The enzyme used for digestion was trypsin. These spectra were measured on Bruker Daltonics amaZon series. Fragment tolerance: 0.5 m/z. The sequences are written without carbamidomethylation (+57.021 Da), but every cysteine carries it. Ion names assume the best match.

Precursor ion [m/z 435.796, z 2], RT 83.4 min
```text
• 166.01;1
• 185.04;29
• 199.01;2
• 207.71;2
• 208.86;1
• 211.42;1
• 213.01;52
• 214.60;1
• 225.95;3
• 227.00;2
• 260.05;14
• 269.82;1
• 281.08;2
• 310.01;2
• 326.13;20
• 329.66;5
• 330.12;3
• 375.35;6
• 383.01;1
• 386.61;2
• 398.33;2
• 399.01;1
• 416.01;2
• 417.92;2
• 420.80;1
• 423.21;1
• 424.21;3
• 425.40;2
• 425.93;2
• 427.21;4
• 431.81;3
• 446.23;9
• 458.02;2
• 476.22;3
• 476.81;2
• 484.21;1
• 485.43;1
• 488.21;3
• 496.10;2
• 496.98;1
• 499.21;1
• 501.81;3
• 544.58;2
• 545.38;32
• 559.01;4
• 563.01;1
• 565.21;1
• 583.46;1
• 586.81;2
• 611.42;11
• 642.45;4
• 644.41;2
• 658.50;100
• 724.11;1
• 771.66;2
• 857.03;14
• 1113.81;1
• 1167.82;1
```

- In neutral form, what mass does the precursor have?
  869.577 Da, obtained as 2 × (m/z − 1.00728).

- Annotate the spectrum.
  - 260.05: y2
- 375.35: y3
- 446.23: y4
- 545.38: y5
- 658.50: y6
- 329.66: y6++
- 771.66: y7
- 213.01: b2
- 326.13: b3
- 611.42: b6
- 185.04: a2

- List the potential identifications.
  1. VLIVADIK, probability 0.99

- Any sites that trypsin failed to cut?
  Missed sites: 0.

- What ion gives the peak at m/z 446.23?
  m/z 446.23 corresponds to y4, i.e. the last 4 residues (ADIK), charge 1+.

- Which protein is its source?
  Electron transfer flavoprotein subunit alpha (BamP, A0A975BSN3), residues 4 to 11.

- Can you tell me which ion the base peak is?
  For m/z 658.50, the assignment is y6: the last 6 residues (IVADIK), charge 1+.